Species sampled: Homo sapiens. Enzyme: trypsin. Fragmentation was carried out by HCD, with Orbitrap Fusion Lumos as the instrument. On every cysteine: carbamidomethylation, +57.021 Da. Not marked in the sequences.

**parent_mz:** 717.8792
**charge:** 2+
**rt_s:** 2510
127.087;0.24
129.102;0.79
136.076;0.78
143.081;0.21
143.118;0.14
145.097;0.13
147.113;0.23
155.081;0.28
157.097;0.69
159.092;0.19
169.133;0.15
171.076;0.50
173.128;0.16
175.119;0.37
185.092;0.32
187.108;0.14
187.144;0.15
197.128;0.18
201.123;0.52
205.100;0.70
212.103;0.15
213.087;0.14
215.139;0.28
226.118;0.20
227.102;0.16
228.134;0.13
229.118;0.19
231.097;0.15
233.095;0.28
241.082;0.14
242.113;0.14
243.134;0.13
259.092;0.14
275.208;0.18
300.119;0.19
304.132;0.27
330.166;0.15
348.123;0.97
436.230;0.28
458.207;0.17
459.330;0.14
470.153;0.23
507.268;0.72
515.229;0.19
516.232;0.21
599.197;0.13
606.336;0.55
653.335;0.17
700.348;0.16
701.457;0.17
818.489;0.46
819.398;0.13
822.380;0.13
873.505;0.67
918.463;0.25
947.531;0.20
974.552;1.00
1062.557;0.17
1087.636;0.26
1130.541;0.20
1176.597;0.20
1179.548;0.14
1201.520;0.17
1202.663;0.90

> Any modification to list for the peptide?
No, none.

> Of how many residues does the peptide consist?
The peptide has 13 residues.

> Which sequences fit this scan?
TMDLTGDLEALKK, probability 0.99

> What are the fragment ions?
y(1)-H2O	129.102
y(1)	147.113
a(2)	205.100
b(2)	233.095
y(2)	275.208
int. DLT	330.166
b(3)	348.123
y(4)	459.330
y(6)	701.457
y(8)	873.505
y(9)	974.552
y(10)	1087.636
y(11)	1202.663

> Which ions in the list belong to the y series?
y1, y2, y4, y6, y8, y9, y10 and y11.

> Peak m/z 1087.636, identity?
The identity of the m/z 1087.636 peak is y(10): the last 10 residues (LTGDLEALKK), charge 1+.

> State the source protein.
Rho GDP-dissociation inhibitor 2 (ARHGDIB, P52566), residues 84 to 96.

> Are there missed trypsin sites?
1, namely after K12.